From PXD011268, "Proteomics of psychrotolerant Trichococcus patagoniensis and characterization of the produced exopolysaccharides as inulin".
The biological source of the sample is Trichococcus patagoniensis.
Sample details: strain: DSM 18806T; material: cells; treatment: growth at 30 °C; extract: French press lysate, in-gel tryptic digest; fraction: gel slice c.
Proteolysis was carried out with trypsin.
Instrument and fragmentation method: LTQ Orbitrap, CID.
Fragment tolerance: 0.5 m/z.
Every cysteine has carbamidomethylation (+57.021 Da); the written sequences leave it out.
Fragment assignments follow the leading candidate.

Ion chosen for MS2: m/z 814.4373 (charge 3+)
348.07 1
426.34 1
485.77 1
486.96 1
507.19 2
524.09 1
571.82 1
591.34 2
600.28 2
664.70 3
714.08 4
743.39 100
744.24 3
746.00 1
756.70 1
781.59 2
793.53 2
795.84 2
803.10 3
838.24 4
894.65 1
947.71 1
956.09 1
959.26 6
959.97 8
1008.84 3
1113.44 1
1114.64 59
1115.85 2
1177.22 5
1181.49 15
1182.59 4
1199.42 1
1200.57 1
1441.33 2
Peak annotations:
- y13 2+, 664.70
- y16 2+ +YAL, 838.24
- y18 2+ +EI, 959.97
- y19 2+ +V, 1008.84
- y21 2+ +PN, 1114.64
- y21 3+, 743.39
- y12-H2O, 1181.49
Candidates, best first: {"VNPNVEIYALEPTDSAVLSGKPK": "90%"}
Chemical formula: C109H177N27O36 | Monoisotopic mass: 2440.2850 Da | Intensity explained: 77% | Bond coverage: 5 of 22 | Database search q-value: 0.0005 | Protein match: Cysteine synthase (C8U37_10336, A0A2T5IP97) | Position in protein: 194-216 | Observed mass: 2440.290 Da | Order taken from the database: V1-N2, P3-N4, E6-I7, Y8-L10, E11-K23